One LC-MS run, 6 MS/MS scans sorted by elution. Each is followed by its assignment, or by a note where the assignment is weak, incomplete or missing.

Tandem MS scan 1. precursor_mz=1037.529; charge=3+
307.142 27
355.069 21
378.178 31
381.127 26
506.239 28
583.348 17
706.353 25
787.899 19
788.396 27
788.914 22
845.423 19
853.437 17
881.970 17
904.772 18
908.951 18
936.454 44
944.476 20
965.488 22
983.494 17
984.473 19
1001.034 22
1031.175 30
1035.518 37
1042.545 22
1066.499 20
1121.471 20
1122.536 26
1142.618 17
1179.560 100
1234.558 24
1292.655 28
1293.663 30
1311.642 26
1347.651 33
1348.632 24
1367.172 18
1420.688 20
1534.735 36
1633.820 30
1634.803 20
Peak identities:
y2 +C[Carbamidomethyl]K	307.14
y3 +A	378.18
y4 +Q	506.24
y6 +SL	706.35
y8 +TE	936.45
y9 +V	1035.52
y10 +S	1122.54
y11 +G	1179.56
y12 +I	1292.66
y13 +Q	1420.69
y14 +N	1534.74
y15 +V	1633.82
y23^2+	1311.64
b10	1121.47
b11 +L	1234.56
b12 +L	1347.65
b14^2+ +KV	787.90
b16^2+ +NQ	908.95
b17^2+ +I	965.49
y24-NH3^2+	1367.17
b24-NH3^2+	1293.66
precursor-NH3^3+	1031.18
b14^2+ isotope	788.40
Likeliest peptide: AASEKSC[Carbamidomethyl]NC[Carbamidomethyl]LLLKVNQIGSVTESLQAC[Carbamidomethyl]K via the M+2 peak
ID confidence: near certain
Other candidates: n/a
Protein: Alpha-enolase (Eno1, P17182) | Precursor neutral mass: 3109.565 Da (M+2 peak)

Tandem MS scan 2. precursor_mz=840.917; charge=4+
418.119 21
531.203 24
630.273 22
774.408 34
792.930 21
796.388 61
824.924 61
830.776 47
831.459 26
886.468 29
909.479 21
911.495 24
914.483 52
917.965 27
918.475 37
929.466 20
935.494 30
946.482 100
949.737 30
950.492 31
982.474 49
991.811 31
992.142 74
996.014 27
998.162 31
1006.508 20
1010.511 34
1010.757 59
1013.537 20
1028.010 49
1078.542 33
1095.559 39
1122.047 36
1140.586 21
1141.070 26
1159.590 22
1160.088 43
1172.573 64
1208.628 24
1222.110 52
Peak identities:
y13^2+	774.41
y14^2+ +T	824.92
y15^2+ +W	917.97
y16^2+ +G	946.48
y17^2+ +Y	1028.01
y18^2+ +T	1078.54
y19^2+ +S	1122.05
y20^2+ +T	1172.57
y21^2+ +V	1222.11
y25^3+	991.81
y14-CH4SO^2+	792.93
y16-CH4SO^2+	914.48
y17-CH4SO^2+	996.01
PC[Carbamidomethyl]C[Carbamidomethyl] internal	418.12
PC[Carbamidomethyl]C[Carbamidomethyl]I internal	531.20
PC[Carbamidomethyl]C[Carbamidomethyl]IV internal	630.27
y15^2+ isotope	918.48
y25^3+ isotope	992.14
Likeliest peptide: LVSSPC[Carbamidomethyl]C[Carbamidomethyl]IVTSTYGWTANMERIM[Oxidation]KAQALR via the M+1 peak
ID confidence: toss-up
Other candidates: LVSSPC[Carbamidomethyl]C[Carbamidomethyl]IVTSTYGWTANM[Oxidation]ERIMKAQALR via the M+1 peak, toss-up
Localization is not certain.
Protein: Heat shock protein HSP 90-beta (Hsp90ab1, P11499) | Precursor neutral mass: 3359.639 Da (M+1 peak)

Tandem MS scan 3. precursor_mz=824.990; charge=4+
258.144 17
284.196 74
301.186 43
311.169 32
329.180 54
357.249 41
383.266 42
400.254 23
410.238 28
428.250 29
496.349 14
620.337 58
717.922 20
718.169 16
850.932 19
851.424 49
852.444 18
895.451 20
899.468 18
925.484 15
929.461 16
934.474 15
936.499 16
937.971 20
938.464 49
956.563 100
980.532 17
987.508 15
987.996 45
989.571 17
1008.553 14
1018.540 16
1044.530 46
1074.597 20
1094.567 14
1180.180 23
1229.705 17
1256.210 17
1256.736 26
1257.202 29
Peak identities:
y3 +PLK	357.25
y24^2+	1180.18
y25^2+ +V	1229.71
y29^3+	956.56
y30^3+ +V	989.57
b4	329.18
b5 +V	428.25
b26^2+	1256.21
y11-NH3	1008.55
b4-H2O	311.17
b5-H2O	410.24
a4	301.19
a5	400.25
SGL internal	258.14
LVA internal	284.20
VLVA internal	383.27
Likeliest peptide: ASGLVPNVVVLVATVRALKMHGGGPSVTAGVPLK via the M+2 peak
ID confidence: toss-up
Other candidates: n/a
Precursor neutral mass: 3295.931 Da (M+2 peak)

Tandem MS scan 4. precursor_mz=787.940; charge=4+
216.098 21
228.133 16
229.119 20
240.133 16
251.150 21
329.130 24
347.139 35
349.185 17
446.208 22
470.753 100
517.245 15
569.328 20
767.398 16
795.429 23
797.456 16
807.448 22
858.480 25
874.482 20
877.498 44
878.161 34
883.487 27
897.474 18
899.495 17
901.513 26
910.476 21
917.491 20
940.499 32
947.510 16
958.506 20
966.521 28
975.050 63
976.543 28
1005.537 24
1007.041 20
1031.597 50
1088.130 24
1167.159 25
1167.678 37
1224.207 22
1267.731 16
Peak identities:
y9	874.48
y20^2+	975.05
y21^2+ +I	1031.60
y22^2+ +L	1088.13
y24^2+ +SA	1167.16
y27^3+ +PSL	877.50
b3 +MSQ	347.14
b4 +V	446.21
b5 +A	517.25
b20^2+	976.54
y20-NH3^2+	966.52
b3-H2O	329.13
AGS internal	216.10
AVG internal	228.13
PSLSAL internal	569.33
Likeliest peptide: MSQVAPSLSALIGEAVGARLIAHAGSLTNLAK via the M+2 peak
ID confidence: very likely
Other candidates: n/a
Protein: Nucleolar protein 56 (Nop56, Q9D6Z1) | Precursor neutral mass: 3147.731 Da (M+2 peak)

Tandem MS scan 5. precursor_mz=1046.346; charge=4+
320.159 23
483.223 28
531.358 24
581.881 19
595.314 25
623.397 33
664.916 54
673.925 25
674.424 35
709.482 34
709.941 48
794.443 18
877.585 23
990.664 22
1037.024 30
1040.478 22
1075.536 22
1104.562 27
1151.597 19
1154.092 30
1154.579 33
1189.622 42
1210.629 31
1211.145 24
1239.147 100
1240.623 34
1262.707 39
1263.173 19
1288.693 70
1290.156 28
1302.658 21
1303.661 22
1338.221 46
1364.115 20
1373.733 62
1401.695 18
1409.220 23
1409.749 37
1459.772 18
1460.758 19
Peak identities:
y11	1302.66
y12 +V	1401.70
y18^2+	1104.56
y19^2+ +V	1154.09
y20^2+ +L	1210.63
y21^2+ +G	1239.15
y22^2+ +V	1288.69
y23^2+ +V	1338.22
y24^2+ +A	1373.73
y26^2+ +TA	1459.77
b9	877.59
b10 +I	990.66
b11^2+ +A	531.36
b12^2+ +T	581.88
b13-H2O^2+	623.40
b14-H2O^2+	673.93
b14-NH3^2+	674.42
b15-NH3^2+	709.94
y11 isotope	1303.66
Likeliest peptide: LIAGKIIPAIATTTAAVVGLVC[Carbamidomethyl]LELYKVVQGHQQLDSYK via the M+1 peak
ID confidence: very likely
Other candidates: n/a
Protein: Ubiquitin-like modifier-activating enzyme 1 (Uba1, Q02053) | Precursor neutral mass: 4181.355 Da (M+1 peak)

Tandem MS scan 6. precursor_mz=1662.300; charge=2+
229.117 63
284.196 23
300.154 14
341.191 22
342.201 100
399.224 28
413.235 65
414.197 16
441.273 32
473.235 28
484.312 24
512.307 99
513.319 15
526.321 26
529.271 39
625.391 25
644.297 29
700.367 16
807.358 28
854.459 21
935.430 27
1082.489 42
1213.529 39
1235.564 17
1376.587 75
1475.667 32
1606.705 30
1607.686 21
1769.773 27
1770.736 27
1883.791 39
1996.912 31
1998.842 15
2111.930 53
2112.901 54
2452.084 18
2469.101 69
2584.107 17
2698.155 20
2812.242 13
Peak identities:
y3 +HGK	341.19
y5 +ST	529.27
y6 +D	644.30
y7 +Y	807.36
y8 +Q	935.43
y9 +F	1082.49
y10 +M	1213.53
y11 +Y	1376.59
y12 +V	1475.67
y13 +M	1606.71
y14 +Y	1769.77
y15 +N	1883.79
y16 +L	1996.91
y17 +D	2111.93
y20 +PFI	2469.10
y21 +D	2584.11
y22 +N	2698.16
b2 +VE	229.12
b3 +I	342.20
b4 +V	441.27
b5 +A	512.31
b6 +I	625.39
b8 +ND	854.46
y20-NH3	2452.08
a5	484.31
IVA internal	284.20
EIVA internal	413.24
AIND internal	414.20
DPFI internal	473.24
PFIDLN internal	700.37
Likeliest peptide: VEIVAINDPFIDLNYMVYMFQYDSTHGK via the M+1 peak
ID confidence: near certain
Other candidates: n/a
Precursor neutral mass: 3322.585 Da (M+1 peak)

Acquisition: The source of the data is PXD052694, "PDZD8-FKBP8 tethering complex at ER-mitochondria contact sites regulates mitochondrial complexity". The sample originates from Mus musculus. Conditions of this sample: strain: Neuro2a; material: cells; genotype: Pdzd8-V5-TurboID knock-in; treatment: biotin; dose: 50 µM; time: 30 min; medium: DMEM complete; extract: streptavidin-enriched biotinylated peptides. Digest: trypsin. Recorded on Q Exactive.